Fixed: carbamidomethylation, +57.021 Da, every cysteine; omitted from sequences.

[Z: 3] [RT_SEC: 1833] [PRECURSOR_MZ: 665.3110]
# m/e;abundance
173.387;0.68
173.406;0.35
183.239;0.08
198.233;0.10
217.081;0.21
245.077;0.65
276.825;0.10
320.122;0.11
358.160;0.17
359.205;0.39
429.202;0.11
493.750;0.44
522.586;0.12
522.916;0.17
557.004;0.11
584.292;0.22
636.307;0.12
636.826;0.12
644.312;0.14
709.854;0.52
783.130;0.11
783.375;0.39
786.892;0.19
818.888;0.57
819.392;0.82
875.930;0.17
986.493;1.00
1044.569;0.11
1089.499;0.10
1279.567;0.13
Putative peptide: DEIAM[Oxidation]FDGIPSAEKDPSR - probable
Modifications: oxidation on M5
Formula: C84H132N22O32S
Cleavages seen: 7 of 17
Measured neutral mass: 1992.911 Da
Peak identities: 359.205 y3, 986.493 y9, 493.750 y9(2+), 636.307 y12(2+), 709.854 y13(2+), 783.375 y14(2+), 818.888 y15(2+), 245.077 b2, 358.160 b3, 429.202 b4, 786.892 y15-CH4SO(2+), 217.081 a2, 320.122 internal FDG, 819.392 y15(2+) isotope

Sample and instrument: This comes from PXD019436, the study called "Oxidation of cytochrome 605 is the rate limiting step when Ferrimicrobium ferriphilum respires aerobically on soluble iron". Sampled organism(s): Ferrimicrobium acidiphilum DSM 19497. Conditions of this sample: run type: fraction series; strain: DSM 19497; material: cells; fraction: basic reverse phase fraction 05. The peptides come from proteins digested with trypsin. The mass spectrometer used was Orbitrap Fusion, with HCD as the fragmentation method.